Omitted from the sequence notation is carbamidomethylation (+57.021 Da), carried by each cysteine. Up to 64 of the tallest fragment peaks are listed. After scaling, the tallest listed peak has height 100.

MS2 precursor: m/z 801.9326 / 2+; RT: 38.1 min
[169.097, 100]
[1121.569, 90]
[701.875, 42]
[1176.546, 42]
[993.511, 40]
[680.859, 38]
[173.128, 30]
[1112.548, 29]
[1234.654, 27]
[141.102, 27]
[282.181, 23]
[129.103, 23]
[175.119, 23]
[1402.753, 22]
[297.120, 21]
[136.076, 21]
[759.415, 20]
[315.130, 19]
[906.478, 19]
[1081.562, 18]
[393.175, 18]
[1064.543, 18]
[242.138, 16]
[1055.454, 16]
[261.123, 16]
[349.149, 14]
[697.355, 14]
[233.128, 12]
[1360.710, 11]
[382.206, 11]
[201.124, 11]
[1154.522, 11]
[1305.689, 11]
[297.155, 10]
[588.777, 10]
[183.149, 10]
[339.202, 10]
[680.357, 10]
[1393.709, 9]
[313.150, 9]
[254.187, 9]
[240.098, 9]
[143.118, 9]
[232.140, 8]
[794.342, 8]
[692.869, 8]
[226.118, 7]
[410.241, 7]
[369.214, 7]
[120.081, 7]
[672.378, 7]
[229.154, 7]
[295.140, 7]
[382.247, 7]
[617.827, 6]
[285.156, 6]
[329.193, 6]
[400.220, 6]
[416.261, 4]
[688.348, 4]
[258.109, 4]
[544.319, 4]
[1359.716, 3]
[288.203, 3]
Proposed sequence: TVPAIGASFSQQQLR (prob. 99%)
Modifications: none
Monoisotopic mass: 1601.8526 Da
Intensity explained: 43%
Bond coverage: 13 of 14
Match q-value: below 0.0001
Protein: Transporter, outer membrane receptor (OMR) family (MXAN_4365, Q1D485)
Location: 261-275
Measured neutral mass: 1601.851 Da
Marked peaks:
m/z 1121.569: y10
m/z 701.875: y13^2
m/z 993.511: y8
m/z 173.128: a2
m/z 1234.654: y11
m/z 282.181: int PAI
m/z 175.119: y1
m/z 1402.753: y13
m/z 759.415: y6
m/z 906.478: y7
m/z 393.175: int ASFS
m/z 1064.543: y9
m/z 201.124: b2
m/z 1305.689: y12
m/z 339.202: int PAIG
m/z 692.869: y13-18^2
m/z 410.241: int PAIGA
m/z 369.214: b4
m/z 120.081: imm(F)
m/z 672.378: y5
m/z 617.827: y11^2
m/z 416.261: y3
m/z 544.319: y4
m/z 288.203: y2

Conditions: Organism of origin: Myxococcus xanthus DK 1622. Enzymatic digestion was performed using trypsin. Analysis was carried out on Q Exactive.